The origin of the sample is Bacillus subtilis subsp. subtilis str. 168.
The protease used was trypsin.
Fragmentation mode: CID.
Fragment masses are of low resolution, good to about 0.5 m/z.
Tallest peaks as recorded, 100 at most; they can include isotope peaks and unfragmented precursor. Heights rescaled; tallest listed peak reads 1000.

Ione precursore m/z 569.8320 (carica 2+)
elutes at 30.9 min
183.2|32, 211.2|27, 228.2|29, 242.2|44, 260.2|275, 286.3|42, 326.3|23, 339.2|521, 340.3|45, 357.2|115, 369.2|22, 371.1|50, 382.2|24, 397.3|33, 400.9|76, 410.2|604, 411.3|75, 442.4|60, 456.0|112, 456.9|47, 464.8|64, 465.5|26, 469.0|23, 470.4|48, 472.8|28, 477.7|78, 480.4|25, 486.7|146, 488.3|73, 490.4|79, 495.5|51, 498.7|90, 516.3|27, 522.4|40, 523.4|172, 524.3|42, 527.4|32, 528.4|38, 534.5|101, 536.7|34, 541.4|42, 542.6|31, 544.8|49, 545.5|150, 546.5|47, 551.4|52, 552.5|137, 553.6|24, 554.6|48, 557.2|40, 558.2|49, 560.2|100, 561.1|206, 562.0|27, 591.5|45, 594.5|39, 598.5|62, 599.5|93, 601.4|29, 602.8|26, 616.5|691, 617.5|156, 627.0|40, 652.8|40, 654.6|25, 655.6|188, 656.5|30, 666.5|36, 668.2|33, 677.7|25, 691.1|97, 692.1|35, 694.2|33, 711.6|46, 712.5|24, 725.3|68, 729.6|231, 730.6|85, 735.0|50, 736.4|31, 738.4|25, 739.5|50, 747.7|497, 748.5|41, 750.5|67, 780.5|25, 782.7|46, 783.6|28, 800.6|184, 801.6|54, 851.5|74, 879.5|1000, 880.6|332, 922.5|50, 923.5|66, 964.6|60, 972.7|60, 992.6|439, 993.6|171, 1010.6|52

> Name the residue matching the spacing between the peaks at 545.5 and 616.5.
Gap 71.0: alanine (A), residue mass 71.0.

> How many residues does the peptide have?
A total of 10 residues.

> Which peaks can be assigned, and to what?
260.2 y2 +IK
545.5 y4 +RE
616.5 y5 +A
729.6 y6 +I
800.6 y7 +A
211.2 b2 +[-17.0265]-QV
339.2 b3 +Q
410.2 b4 +A
523.4 b5 +I
750.5 b7 +AR
879.5 b8 +E
992.6 b9 +I
242.2 y2-H2O
598.5 y5-H2O
599.5 y5-NH3
711.6 y6-H2O
456.0 y8-H2O^2
183.2 a2
382.2 a4
561.1 precursor-H2O^2
411.3 b4 isotope
524.3 b5 isotope
546.5 y4 isotope
617.5 y5 isotope
730.6 y6 isotope
801.6 y7 isotope
880.6 b8 isotope
993.6 b9 isotope

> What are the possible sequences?
[-17.0265]-QVQAIAREIK, near certain

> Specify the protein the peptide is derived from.
Ribosomal silencing factor RsfS (rsfS, P54457), residues 47 to 56.

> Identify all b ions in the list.
b2, b3, b4, b5, b7, b8 and b9.

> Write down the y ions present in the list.
y2, y4, y5, y6 and y7.

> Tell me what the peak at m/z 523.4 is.
m/z 523.4, ion b5, the first 5 residues (QVQAI), charge 1+.